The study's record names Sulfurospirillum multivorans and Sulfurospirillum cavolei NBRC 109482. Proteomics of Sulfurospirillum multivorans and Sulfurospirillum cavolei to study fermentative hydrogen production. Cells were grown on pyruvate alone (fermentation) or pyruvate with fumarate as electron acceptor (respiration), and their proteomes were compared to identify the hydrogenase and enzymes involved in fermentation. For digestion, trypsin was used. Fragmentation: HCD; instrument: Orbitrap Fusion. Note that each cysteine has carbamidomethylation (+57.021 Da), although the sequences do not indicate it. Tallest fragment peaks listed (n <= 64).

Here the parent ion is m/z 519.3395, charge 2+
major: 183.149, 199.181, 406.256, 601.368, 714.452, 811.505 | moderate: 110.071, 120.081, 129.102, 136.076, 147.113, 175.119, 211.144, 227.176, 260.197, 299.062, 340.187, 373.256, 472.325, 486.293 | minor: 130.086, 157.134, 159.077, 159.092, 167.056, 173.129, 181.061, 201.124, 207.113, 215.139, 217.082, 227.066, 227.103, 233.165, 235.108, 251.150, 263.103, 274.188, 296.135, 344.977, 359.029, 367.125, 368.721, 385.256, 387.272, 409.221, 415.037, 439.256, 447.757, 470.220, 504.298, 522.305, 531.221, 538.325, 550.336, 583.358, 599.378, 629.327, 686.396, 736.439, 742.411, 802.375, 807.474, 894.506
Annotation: 175.12 = y1 +R, 274.19 = y2 +V, 373.26 = y3 +V, 472.33 = y4 +V, 601.37 = y5 +E, 714.45 = y6 +I, 811.51 = y7 +P, 406.26 = y7++, 227.18 = b2 +II, 583.36 = y5-H2O, 199.18 = a2, 183.15 = int. IP-CO, 211.14 = int. IP, 340.19 = int. PIE, 439.26 = int. PIEV, 538.33 = int. PIEVV
Candidate: IIPIEVVVR (0.99)
PTMs: none
Molecular formula: C49H88N12O12
Mass error: -0.0 ppm
Bond coverage: 7 of 8
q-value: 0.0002
Observed mass: 1036.664 Da
Order not shown by the fragments: none